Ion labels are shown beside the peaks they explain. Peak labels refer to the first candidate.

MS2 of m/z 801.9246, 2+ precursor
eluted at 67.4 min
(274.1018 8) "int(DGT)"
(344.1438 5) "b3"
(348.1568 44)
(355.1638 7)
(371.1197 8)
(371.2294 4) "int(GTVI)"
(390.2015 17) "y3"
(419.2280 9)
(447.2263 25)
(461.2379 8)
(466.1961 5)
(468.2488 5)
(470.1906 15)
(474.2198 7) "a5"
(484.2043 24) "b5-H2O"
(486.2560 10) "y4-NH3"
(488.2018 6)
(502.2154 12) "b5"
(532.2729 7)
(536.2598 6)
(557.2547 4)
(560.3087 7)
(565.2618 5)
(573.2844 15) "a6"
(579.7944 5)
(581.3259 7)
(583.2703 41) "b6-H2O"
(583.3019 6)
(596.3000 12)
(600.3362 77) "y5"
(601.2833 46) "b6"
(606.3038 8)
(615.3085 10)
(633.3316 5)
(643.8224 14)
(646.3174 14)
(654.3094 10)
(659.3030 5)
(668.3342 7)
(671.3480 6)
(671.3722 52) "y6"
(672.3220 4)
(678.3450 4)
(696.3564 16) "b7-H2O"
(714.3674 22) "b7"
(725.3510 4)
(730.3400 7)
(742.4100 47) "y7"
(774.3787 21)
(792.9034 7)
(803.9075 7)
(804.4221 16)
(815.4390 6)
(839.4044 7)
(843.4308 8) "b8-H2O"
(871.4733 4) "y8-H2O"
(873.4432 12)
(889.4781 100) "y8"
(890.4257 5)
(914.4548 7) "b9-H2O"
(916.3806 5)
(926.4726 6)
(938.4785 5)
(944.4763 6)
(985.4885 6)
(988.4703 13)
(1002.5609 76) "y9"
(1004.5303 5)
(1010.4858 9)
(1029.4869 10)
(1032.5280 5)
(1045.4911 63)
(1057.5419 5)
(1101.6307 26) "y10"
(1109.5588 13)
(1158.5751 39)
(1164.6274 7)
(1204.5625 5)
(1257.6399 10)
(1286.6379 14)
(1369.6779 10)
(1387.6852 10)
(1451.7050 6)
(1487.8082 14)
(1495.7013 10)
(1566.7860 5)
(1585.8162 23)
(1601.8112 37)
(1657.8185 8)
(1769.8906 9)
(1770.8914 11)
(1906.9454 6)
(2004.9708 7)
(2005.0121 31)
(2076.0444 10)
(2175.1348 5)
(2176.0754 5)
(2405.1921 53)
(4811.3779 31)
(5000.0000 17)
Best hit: LDDGTVIFAAPLDQK, moderate, 75%
Measured neutral mass: 1601.835 Da
Likely also present: AFEVIGDVQNEIDR (2+), giving b3 at 348.16; b4 at 447.23; y4 at 532.27; b5 at 560.31; y5 at 646.32; y6 at 774.38; y7 at 873.44; y8 at 988.47; y9 at 1045.49; y10 at 1158.58; y11 at 1257.64

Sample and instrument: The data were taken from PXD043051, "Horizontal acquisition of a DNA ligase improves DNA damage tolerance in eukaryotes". The sample comes from Adineta vaga. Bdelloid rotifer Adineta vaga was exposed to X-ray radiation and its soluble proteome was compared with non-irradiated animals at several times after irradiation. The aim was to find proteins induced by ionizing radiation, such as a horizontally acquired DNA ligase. Recorded for this sample: material: whole animal soluble protein extract. Protein cleavage by trypsin. Analysis was carried out on timsTOF Pro.